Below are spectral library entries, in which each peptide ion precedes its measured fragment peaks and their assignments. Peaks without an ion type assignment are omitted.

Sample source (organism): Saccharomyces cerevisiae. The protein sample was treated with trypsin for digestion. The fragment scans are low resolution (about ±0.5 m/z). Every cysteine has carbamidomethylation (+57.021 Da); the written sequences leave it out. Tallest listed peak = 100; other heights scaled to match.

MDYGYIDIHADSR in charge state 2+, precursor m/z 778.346
[247.1, 7] <b2>
[262.2, 47] <y2>
[377.2, 14] <y3>
[410.2, 11] <b3>
[448.3, 33] <y4>
[463.8, 7] <y8²⁺>
[467.2, 24] <b4>
[545.3, 14] <y9²⁺>
[568.3, 7] <y5-NH3>
[573.8, 22] <y10²⁺>
[585.3, 100] <y5>
[586.3, 9] <y5 iso1>
[602.3, 14] <a5>
[630.3, 36] <b5>
[631.3, 13] <b5 iso1>
[655.3, 38] <y11²⁺>
[698.4, 41] <y6>
[699.4, 14] <y6 iso1>
[712.9, 14] <y12²⁺>
[743.3, 10] <b6>
[769.4, 13] <parent-H2O²⁺>
[813.4, 74] <y7>
[814.4, 20] <y7 iso1>
[858.4, 13] <b7>
[926.5, 24] <y8>
[927.5, 8] <y8 iso1>
[1146.6, 13] <y10>
Chance of being right: 0.99

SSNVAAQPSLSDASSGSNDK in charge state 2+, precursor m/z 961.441
[289.2, 6] <b3>
[360.2, 15] <a4>
[388.2, 20] <b4>
[431.3, 12] <a5>
[441.2, 6] <b5-H2O>
[459.3, 22] <b5>
[463.3, 6] <y4>
[484.3, 5] <y10²⁺>
[512.3, 19] <b6-H2O>
[520.3, 7] <y5>
[530.3, 38] <b6>
[607.3, 5] <y6>
[630.4, 7] <a7>
[640.3, 7] <b7-H2O>
[641.3, 9] <b7-NH3>
[658.4, 100] <b7>
[659.4, 35] <b7 iso1>
[687.8, 7] <y14-H2O²⁺>
[694.3, 5] <y7>
[767.9, 5] <y16²⁺>
[880.4, 6] <y9>
[952.5, 8] <parent-H2O²⁺>
[1264.6, 14] <y13>
Chance of being right: 0.99

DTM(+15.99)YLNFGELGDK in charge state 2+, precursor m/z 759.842
[319.2, 35] <y3>
[346.1, 48] <b3-H2O>
[364.2, 66] <b3>
[432.3, 52] <y4>
[499.2, 23] <a4>
[527.2, 92] <b4>
[528.2, 34] <b4 iso1>
[543.3, 21] <y5-H2O>
[544.3, 22] <y5-NH3>
[618.3, 55] <y6>
[619.3, 23] <y6 iso1>
[622.3, 23] <b5-H2O>
[640.3, 42] <b5>
[651.8, 54] <y11²⁺>
[765.4, 75] <y7>
[766.4, 31] <y7 iso1>
[879.5, 100] <y8>
[992.5, 36] <y9>
[993.6, 21] <y9 iso1>
Chance of being right: 0.99

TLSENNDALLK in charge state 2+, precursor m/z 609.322
[215.2, 31] <b2>
[284.2, 6] <b3-H2O>
[373.3, 11] <y3>
[413.2, 11] <b4-H2O>
[444.4, 6] <y4>
[502.3, 34] <y9²⁺>
[558.8, 6] <y10²⁺>
[600.4, 34] <parent-H2O²⁺>
[673.4, 18] <y6>
[787.5, 60] <y7>
[788.4, 6] <y7 iso1>
[916.5, 22] <y8>
[986.5, 12] <y9-NH3>
[1003.5, 100] <y9>
[1004.5, 58] <y9 iso1>
Chance of being right: 0.99

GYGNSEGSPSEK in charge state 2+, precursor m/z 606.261
[193.1, 26] <a2>
[276.2, 18] <y2>
[547.3, 19] <y5>
[591.3, 18] <b6-NH3>
[597.3, 76] <parent-H2O²⁺>
[608.3, 100] <b6>
[724.3, 18] <a8>
[733.4, 21] <y7>
[820.4, 34] <y8>
[916.4, 17] <y9-H2O>
[991.5, 35] <y10>
[992.5, 26] <y10 iso1>
Chance of being right: 0.99